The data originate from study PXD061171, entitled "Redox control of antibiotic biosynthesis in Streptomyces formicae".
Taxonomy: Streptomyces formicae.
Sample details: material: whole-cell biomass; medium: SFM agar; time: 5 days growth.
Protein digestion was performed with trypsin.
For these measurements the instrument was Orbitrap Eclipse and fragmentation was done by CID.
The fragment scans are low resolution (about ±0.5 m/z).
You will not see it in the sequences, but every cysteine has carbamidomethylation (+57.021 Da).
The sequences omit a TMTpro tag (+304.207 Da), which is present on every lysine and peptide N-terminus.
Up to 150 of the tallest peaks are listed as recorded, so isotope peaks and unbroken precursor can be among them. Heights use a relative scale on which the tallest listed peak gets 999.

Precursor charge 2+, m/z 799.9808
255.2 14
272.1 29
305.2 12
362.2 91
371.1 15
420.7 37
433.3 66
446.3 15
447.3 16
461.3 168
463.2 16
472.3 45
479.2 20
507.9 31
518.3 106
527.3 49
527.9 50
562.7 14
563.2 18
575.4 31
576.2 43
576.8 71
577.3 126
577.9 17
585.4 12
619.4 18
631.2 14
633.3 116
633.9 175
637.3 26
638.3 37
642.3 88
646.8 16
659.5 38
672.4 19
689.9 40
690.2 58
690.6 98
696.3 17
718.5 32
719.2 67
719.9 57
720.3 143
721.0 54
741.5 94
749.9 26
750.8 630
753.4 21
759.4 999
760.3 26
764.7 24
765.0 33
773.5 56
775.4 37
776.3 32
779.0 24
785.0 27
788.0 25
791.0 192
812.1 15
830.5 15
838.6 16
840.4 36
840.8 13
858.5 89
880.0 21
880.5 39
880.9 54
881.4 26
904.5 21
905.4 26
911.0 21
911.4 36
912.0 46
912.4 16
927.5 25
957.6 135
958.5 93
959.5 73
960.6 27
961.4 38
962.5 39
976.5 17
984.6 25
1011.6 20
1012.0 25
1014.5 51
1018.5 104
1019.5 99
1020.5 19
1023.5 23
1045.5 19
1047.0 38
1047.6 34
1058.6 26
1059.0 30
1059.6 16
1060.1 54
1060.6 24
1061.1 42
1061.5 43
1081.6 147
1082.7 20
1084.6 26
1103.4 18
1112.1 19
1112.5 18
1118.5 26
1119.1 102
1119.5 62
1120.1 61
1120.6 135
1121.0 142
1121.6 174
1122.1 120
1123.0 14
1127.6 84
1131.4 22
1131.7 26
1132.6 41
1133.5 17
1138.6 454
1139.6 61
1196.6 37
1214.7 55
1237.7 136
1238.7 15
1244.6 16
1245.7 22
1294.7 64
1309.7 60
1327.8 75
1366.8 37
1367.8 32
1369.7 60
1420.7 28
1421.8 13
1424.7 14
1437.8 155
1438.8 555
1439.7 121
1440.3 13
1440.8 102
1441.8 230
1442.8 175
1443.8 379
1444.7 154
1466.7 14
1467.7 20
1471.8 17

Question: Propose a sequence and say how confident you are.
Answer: GVGPGSVVGLSLPR (confident)

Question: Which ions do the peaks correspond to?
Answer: 272.1 y2, 362.2 b1, 433.3 a2, 461.3 b2, 472.3 y4, 518.3 b3, 642.3 y6, 741.5 y7, 759.4 b6, 760.3 b6 isotope, 791.0 p-18^2+, 858.5 b7, 927.5 y9, 957.6 b8, 958.5 b8 isotope, 984.6 y10, 1014.5 b9, 1081.6 y11, 1082.7 y11 isotope, 1120.6 y12-18, 1121.6 y12-17, 1127.6 b10, 1138.6 y12, 1139.6 y12 isotope, 1196.6 b11-18, 1214.7 b11, 1237.7 y13, 1238.7 y13 isotope, 1309.7 b12-18, 1327.8 b12

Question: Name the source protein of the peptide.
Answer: Siderophore biosynthesis non-ribosomal peptide synthetase modules, Bacillibactin synthetase component F (KY5_0303c, A0A291Q0R2), residues 514 to 527.

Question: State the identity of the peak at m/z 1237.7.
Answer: m/z 1237.7: y13, the last 13 residues (VGPGSVVGLSLPR), charge 1+.

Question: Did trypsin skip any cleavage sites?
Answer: No missed cleavages.

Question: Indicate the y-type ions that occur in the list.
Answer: y2, y4, y6, y7, y9, y10, y11, y12 and y13.